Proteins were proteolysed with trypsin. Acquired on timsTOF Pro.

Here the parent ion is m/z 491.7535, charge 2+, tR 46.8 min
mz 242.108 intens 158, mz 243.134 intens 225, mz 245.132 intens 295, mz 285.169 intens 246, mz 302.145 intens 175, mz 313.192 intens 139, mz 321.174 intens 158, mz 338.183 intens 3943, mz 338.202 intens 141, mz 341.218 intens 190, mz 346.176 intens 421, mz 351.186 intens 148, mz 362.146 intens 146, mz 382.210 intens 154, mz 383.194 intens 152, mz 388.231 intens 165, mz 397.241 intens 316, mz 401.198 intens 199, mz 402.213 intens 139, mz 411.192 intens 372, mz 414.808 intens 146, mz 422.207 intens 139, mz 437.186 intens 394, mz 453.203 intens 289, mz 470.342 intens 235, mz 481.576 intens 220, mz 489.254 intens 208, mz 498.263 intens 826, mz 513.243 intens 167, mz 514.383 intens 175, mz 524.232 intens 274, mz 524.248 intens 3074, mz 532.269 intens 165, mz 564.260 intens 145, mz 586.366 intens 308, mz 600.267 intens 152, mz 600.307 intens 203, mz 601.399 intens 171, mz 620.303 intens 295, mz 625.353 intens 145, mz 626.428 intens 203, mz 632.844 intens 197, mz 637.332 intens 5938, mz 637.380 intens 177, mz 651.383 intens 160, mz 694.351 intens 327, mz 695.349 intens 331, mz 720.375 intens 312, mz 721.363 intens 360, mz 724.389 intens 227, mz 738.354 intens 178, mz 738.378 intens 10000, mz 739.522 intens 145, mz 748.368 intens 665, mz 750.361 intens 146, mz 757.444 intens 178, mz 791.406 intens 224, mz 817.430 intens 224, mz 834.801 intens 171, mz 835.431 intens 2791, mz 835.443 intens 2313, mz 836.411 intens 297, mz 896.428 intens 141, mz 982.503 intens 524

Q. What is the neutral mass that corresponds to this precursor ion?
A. Taking the proton mass 1.00728 off the m/z and then multiplying by 2 gives 981.492 Da.

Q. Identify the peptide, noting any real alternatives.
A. FPTLADYR (very high, 99%)

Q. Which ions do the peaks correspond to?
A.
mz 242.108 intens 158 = n/a, mz 243.134 intens 225 = n/a, mz 245.132 intens 295 = b2, mz 285.169 intens 246 = n/a, mz 302.145 intens 175 = n/a, mz 313.192 intens 139 = n/a, mz 321.174 intens 158 = n/a, mz 338.183 intens 3943 = y2, mz 338.202 intens 141 = n/a, mz 341.218 intens 190 = n/a, mz 346.176 intens 421 = b3, mz 351.186 intens 148 = n/a, mz 362.146 intens 146 = n/a, mz 382.210 intens 154 = n/a, mz 383.194 intens 152 = n/a, mz 388.231 intens 165 = n/a, mz 397.241 intens 316 = n/a, mz 401.198 intens 199 = n/a, mz 402.213 intens 139 = n/a, mz 411.192 intens 372 = n/a, mz 414.808 intens 146 = n/a, mz 422.207 intens 139 = n/a, mz 437.186 intens 394 = n/a, mz 453.203 intens 289 = n/a, mz 470.342 intens 235 = n/a, mz 481.576 intens 220 = n/a, mz 489.254 intens 208 = n/a, mz 498.263 intens 826 = n/a, mz 513.243 intens 167 = n/a, mz 514.383 intens 175 = n/a, mz 524.232 intens 274 = n/a, mz 524.248 intens 3074 = y4, mz 532.269 intens 165 = n/a, mz 564.260 intens 145 = n/a, mz 586.366 intens 308 = n/a, mz 600.267 intens 152 = n/a, mz 600.307 intens 203 = n/a, mz 601.399 intens 171 = n/a, mz 620.303 intens 295 = y5-NH3, mz 625.353 intens 145 = n/a, mz 626.428 intens 203 = n/a, mz 632.844 intens 197 = n/a, mz 637.332 intens 5938 = y5, mz 637.380 intens 177 = n/a, mz 651.383 intens 160 = n/a, mz 694.351 intens 327 = n/a, mz 695.349 intens 331 = n/a, mz 720.375 intens 312 = y6-H2O, mz 721.363 intens 360 = n/a, mz 724.389 intens 227 = n/a, mz 738.354 intens 178 = n/a, mz 738.378 intens 10000 = y6, mz 739.522 intens 145 = n/a, mz 748.368 intens 665 = n/a, mz 750.361 intens 146 = n/a, mz 757.444 intens 178 = n/a, mz 791.406 intens 224 = n/a, mz 817.430 intens 224 = n/a, mz 834.801 intens 171 = n/a, mz 835.431 intens 2791 = y7, mz 835.443 intens 2313 = n/a, mz 836.411 intens 297 = n/a, mz 896.428 intens 141 = n/a, mz 982.503 intens 524 = precursor

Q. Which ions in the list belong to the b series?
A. b2 and b3.

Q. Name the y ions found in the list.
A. y2, y4, y5, y6 and y7.

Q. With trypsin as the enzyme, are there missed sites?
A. Missed cleavages: none.

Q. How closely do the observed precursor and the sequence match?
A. Compared with the calculated m/z (491.7533), the error amounts to +0.5 ppm.